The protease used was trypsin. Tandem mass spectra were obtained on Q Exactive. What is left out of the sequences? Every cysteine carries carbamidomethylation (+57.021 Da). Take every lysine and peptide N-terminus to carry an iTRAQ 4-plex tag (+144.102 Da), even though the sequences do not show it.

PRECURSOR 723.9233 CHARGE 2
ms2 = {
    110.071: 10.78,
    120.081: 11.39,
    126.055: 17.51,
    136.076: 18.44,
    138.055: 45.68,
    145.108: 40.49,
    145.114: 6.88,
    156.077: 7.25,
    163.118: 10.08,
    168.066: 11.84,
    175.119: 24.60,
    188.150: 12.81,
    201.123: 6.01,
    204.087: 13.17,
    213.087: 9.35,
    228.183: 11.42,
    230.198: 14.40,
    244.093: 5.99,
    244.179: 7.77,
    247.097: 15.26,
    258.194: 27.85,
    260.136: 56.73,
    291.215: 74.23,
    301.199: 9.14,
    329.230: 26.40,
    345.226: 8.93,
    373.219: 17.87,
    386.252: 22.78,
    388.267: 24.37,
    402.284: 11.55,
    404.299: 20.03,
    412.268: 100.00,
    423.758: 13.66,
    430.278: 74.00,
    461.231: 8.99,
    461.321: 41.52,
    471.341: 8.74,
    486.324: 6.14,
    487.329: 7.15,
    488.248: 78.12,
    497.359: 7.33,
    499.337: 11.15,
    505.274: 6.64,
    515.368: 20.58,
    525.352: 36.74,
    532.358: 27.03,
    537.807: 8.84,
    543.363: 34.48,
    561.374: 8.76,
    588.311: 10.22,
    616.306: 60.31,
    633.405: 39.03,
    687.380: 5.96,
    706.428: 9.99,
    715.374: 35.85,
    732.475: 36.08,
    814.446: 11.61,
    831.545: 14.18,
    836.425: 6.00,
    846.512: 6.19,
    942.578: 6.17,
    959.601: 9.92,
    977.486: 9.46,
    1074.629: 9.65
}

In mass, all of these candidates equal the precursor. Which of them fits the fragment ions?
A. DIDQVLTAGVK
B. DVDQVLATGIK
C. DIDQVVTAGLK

Choice C (DIDQVVTAGLK). Matches among the b and y ions: 11 for A, 6 for B and 15 for C.

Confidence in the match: almost certain, 99%
Assignments:
145.108  cleaved tag
201.123  int(VT)
244.093  int(DQ)
260.136  b1
291.215  y1
345.226  a2
373.219  b2
404.299  y2
461.321  y3
488.248  b3
532.358  y4
588.311  a4
616.306  b4
633.405  y5
687.380  a5
715.374  b5
732.475  y6
814.446  b6
831.545  y7
942.578  y8-NH3
959.601  y8
1074.629  y9